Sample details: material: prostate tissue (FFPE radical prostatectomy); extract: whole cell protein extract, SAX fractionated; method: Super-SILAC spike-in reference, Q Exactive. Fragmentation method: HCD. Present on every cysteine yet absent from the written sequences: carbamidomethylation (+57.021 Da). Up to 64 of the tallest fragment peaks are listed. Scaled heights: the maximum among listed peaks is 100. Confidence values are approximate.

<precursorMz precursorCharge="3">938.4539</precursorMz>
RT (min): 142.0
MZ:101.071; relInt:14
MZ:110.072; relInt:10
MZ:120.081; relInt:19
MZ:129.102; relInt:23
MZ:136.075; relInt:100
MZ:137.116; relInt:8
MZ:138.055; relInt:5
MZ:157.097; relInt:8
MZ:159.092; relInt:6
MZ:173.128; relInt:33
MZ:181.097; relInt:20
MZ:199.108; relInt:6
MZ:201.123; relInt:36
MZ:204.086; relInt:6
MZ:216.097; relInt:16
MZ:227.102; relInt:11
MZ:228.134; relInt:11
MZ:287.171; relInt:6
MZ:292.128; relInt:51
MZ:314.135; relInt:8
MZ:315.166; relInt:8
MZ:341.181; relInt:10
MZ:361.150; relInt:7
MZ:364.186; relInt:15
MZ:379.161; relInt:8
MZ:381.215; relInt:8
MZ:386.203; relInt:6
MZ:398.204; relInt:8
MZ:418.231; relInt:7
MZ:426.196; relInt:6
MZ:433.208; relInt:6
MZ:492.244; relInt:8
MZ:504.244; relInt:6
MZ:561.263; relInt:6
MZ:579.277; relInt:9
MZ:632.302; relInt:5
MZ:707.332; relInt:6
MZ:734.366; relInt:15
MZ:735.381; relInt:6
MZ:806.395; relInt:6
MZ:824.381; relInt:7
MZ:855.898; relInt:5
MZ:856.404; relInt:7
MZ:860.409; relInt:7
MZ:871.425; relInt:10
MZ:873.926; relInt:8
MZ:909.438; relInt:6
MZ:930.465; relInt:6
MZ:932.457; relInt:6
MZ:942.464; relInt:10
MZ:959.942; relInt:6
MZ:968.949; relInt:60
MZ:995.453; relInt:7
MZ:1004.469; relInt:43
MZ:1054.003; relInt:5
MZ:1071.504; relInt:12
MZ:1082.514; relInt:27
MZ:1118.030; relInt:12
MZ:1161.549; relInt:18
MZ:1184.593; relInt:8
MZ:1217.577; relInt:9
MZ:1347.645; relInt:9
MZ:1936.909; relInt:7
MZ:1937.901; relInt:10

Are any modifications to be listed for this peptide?
No reportable modification.

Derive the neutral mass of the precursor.
2812.340 Da, the result of (m/z minus 1.00728) times 3.

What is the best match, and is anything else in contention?
SLYQSAGVAPESFEYIEAHGTGTKVGD
Conf.: 99%

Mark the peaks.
[(101.071, "immonium Q"), (110.072, "immonium H"), (120.081, "immonium F"), (129.102, "int GV-CO"), (136.075, "immonium Y"), (157.097, "int GV"), (173.128, "a2"), (199.108, "int PE-CO"), (201.123, "b2"), (216.097, "int QS"), (227.102, "int PE"), (228.134, "int AGV"), (287.171, "int GTK"), (292.128, "int YQ"), (314.135, "int PES"), (315.166, "int SAGV"), (361.150, "int YQS-H2O"), (364.186, "b3"), (379.161, "int YQS"), (418.231, "y4"), (492.244, "b4"), (561.263, "b5-H2O"), (579.277, "b5"), (632.302, "b6-H2O"), (707.332, "b7"), (734.366, "y8"), (855.898, "y16^2+"), (856.404, "y16^2+ M+1"), (860.409, "b9-NH3"), (871.425, "y9"), (909.438, "y26^3+"), (942.464, "y10"), (959.942, "y18-H2O^2+"), (968.949, "y18^2+"), (995.453, "y19-H2O^2+"), (1004.469, "y19^2+"), (1054.003, "y20^2+"), (1071.504, "y11"), (1082.514, "y21^2+"), (1118.030, "y22^2+"), (1161.549, "y23^2+"), (1184.593, "y12"), (1347.645, "y13")]